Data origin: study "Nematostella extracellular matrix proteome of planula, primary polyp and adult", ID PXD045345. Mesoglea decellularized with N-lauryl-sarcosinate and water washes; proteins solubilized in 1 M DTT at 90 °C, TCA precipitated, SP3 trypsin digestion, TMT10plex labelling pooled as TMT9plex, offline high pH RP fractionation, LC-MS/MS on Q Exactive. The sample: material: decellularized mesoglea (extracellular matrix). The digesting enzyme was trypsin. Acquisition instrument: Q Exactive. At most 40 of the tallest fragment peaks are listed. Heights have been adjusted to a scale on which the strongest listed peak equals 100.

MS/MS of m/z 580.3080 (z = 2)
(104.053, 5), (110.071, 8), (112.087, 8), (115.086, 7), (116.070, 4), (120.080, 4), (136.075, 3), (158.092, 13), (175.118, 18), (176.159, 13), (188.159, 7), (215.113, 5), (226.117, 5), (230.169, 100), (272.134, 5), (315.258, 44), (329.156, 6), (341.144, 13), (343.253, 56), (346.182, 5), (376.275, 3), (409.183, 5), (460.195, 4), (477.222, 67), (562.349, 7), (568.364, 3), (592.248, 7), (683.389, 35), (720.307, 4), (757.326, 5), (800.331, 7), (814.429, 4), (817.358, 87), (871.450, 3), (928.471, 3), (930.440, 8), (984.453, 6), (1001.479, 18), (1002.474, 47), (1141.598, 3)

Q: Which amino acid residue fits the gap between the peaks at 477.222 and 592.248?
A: For a gap of 115.026, the match is aspartate (D), with residue mass 115.027.

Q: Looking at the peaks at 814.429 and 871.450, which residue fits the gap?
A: The gap comes to 57.021. The residue that fits is glycine (G), residue mass 57.021.

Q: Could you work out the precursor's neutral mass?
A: 1158.601 Da. Working: subtract the proton mass 1.00728 from the m/z, then multiply by 2.

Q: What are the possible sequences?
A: (tmt)-LPQDMGGGR (confidence 99%)

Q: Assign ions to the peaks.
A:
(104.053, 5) immonium M, (110.071, 8) ?, (112.087, 8) immonium R-NH3, (115.086, 7) ?, (116.070, 4) ?, (120.080, 4) ?, (136.075, 3) ?, (158.092, 13) y1-NH3, (175.118, 18) y1, (176.159, 13) ?, (188.159, 7) ?, (215.113, 5) y2-NH3, (226.117, 5) PQ internal, (230.169, 100) whole tag, (272.134, 5) y3-NH3, (315.258, 44) a1, (329.156, 6) y4-NH3, (341.144, 13) PQD internal, (343.253, 56) b1, (346.182, 5) y4, (376.275, 3) ?, (409.183, 5) y8++, (460.195, 4) y5-NH3, (477.222, 67) y5, (562.349, 7) ?, (568.364, 3) b3, (592.248, 7) y6, (683.389, 35) b4, (720.307, 4) y7, (757.326, 5) ?, (800.331, 7) y8-NH3, (814.429, 4) b5, (817.358, 87) y8, (871.450, 3) b6, (928.471, 3) b7, (930.440, 8) ?, (984.453, 6) ?, (1001.479, 18) ?, (1002.474, 47) ?, (1141.598, 3) ?

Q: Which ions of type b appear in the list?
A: b1, b3, b4, b5, b6 and b7.

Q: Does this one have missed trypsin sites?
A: The peptide contains none.